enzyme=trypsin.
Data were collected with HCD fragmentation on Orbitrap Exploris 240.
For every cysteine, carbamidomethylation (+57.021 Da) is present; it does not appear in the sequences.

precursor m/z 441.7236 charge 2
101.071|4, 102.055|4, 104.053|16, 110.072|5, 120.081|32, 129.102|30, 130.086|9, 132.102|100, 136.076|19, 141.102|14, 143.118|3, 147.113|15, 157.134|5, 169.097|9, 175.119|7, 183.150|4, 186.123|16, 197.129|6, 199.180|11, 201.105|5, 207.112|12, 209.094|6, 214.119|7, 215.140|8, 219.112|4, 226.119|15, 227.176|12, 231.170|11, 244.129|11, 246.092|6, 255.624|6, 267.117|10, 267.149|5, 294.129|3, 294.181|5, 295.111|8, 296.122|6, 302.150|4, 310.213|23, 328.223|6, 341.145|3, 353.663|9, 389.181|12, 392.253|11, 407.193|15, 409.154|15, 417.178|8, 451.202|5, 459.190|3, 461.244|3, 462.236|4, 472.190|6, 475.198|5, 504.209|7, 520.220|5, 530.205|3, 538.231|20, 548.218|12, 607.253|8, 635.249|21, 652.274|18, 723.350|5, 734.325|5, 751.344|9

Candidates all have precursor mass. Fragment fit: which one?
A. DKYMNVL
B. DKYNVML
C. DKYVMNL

A fits best.

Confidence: 95%
Annotation: y1 +L 132.102; y2 +V 231.170; b2 +DK 244.129; b3 +Y 407.193; b4 +M 538.231; b5 +N 652.274; b6 +V 751.344; b2-H2O 226.119; b3-H2O 389.181; b4-H2O 520.220; b5-NH3 635.249; b6-NH3 734.325; a6 723.350; YMN internal 409.154; imm. M 104.053; imm. Y 136.076